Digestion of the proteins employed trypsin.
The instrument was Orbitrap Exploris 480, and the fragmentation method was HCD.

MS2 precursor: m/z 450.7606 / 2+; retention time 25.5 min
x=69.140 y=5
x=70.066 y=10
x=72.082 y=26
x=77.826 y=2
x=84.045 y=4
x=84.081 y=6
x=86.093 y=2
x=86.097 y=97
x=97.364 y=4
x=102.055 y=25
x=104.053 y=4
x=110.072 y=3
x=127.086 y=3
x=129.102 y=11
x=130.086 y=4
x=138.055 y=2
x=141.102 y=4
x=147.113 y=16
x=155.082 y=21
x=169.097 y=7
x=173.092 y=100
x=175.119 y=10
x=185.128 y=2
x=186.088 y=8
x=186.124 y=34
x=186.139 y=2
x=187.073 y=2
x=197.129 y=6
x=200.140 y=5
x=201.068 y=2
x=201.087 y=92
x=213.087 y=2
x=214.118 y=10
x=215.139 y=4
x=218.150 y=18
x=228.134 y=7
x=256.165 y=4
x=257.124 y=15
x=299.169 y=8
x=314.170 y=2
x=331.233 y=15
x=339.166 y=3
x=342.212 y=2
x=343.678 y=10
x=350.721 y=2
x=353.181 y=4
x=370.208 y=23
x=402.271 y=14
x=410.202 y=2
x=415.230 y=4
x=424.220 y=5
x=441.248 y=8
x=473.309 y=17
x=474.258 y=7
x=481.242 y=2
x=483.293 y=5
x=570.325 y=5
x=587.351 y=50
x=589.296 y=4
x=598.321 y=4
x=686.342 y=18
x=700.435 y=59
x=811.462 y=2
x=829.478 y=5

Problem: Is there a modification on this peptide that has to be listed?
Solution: No, nothing to report.

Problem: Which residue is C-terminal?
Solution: Lysine [K].

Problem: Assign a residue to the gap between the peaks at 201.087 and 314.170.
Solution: Gap: 113.083 | Match: leucine or isoleucine (L/I) | Residue mass: 113.084

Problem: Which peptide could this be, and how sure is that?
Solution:
1) AEINAALAK, 0.99

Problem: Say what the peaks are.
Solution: immonium E-H2O = 84.045, immonium K-NH3 = 84.081, immonium L/I = 86.097, immonium E = 102.055, y1-H2O = 129.102, y1-NH3 = 130.086, y1 = 147.113, a2 = 173.092, int AL = 185.128, int NA = 186.088, y2-H2O = 200.140, b2 = 201.087, y2 = 218.150, int IN = 228.134, int AAL = 256.165, int NAA = 257.124, int INA = 299.169, b3 = 314.170, y3 = 331.233, y7-NH3++ = 342.212, y7++ = 350.721, int INAA = 370.208, y4 = 402.271, b4-H2O = 410.202, y5 = 473.309, b5-H2O = 481.242, y6-NH3 = 570.325, y6 = 587.351, y7 = 700.435, y8-H2O = 811.462, y8 = 829.478

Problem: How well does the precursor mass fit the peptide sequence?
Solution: Theoretical m/z 450.7611; mass error -1.1 ppm.